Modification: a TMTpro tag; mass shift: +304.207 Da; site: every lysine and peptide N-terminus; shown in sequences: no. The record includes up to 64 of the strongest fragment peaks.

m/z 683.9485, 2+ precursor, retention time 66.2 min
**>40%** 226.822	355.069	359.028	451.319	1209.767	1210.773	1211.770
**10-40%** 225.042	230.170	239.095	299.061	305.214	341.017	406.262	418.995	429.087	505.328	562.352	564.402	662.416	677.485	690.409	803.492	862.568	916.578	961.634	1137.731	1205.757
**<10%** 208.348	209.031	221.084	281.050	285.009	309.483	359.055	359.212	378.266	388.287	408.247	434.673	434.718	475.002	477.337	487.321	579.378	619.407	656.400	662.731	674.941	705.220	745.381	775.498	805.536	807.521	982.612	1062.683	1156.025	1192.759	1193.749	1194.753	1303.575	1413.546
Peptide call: TVGQLLK
Assignment confidence: 0.60
Runners-up: TVGQLIK, probability 0.35
Mass alone cannot separate the I and L versions.
Measured neutral mass: 1365.882 Da
Fragment annotation (first sequence):
cleaved tag	305.214
a1	378.266
b1	406.262
y1	451.319
a2	477.337
b2-H2O	487.321
b2	505.328
b3	562.352
y2	564.402
a4	662.416
parent-H2O^2	674.941
y3	677.485
b4	690.409
a5	775.498
b5	803.492
y5	862.568
b6	916.578
y6	961.634

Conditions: Proteins were digested with trypsin. Which instrument? Orbitrap Fusion Lumos.